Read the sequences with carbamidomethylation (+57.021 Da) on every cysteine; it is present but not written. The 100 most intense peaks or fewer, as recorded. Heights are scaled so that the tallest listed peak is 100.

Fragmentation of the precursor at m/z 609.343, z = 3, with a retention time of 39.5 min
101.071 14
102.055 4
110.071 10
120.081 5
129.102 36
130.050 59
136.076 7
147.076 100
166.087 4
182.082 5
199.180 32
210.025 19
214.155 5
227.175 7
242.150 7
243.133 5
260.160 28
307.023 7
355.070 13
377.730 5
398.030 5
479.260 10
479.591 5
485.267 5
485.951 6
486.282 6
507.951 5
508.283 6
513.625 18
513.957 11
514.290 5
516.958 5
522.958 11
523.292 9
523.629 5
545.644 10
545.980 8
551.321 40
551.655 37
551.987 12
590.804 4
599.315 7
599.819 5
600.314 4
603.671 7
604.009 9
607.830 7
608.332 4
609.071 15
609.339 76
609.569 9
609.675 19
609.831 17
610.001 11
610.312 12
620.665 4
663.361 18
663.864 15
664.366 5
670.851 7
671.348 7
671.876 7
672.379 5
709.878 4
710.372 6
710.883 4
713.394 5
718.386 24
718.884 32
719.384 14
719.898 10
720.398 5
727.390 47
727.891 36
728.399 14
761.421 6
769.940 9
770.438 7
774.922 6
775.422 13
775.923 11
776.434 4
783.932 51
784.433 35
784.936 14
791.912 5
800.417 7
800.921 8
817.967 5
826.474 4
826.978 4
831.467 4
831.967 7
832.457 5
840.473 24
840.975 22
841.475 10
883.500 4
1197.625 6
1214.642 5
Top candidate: LINRKEEENAKQILQ (confidence 0.99)
PTMs: none; Elemental formula: C78H136N24O26; Backbone bonds with an ion: 8 of 14; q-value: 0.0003; Residues whose order the peaks leave open: N3-E6, E8-A10
Peaks accounted for: 101.071 [immonium Q] | 102.055 [immonium E] | 130.050 [y1-NH3] | 147.076 [y1] | 199.180 [a2] | 227.175 [b2] | 242.150 [y2-H2O] | 243.133 [y2-NH3] | 260.160 [y2] | 377.730 [b6++] | 590.804 [b10-NH3++] | 599.315 [b10++] | 599.819 [b10++ iso1] | 603.671 [prec-NH3+++] | 604.009 [prec-NH3+++ iso1] | 609.339 [prec+++] | 609.675 [prec+++ iso1] | 663.361 [b11++] | 663.864 [b11++ iso1] | 664.366 [b11++ iso2] | 718.386 [b12-H2O++] | 718.884 [b12-NH3++] | 719.384 [b12-NH3++ iso1] | 727.390 [b12++] | 727.891 [b12++ iso1] | 728.399 [b12++ iso2] | 774.922 [b13-H2O++] | 775.422 [b13-NH3++] | 775.923 [b13-NH3++ iso1] | 783.932 [b13++] | 784.433 [b13++ iso1] | 784.936 [b13++ iso2] | 791.912 [y13-NH3++] | 800.417 [y13++] | 800.921 [y13++ iso1] | 831.467 [b14-H2O++] | 831.967 [b14-NH3++] | 840.473 [b14++] | 840.975 [b14++ iso1] | 841.475 [b14++ iso2] | 883.500 [b7] | 1197.625 [b10]

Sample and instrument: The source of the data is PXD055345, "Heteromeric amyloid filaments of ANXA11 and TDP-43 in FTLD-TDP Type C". The sample was prepared from Homo sapiens. Sample conditions: material: prefrontal cortex, sarkosyl-insoluble filament extract; clinical group: FTLD-TDP type C; extract: sarkosyl-insoluble, chymotrypsin digest; fraction: 3. The proteins were cleaved with chymotrypsin. Instrument used: Q Exactive Plus. Fragmentation used: HCD.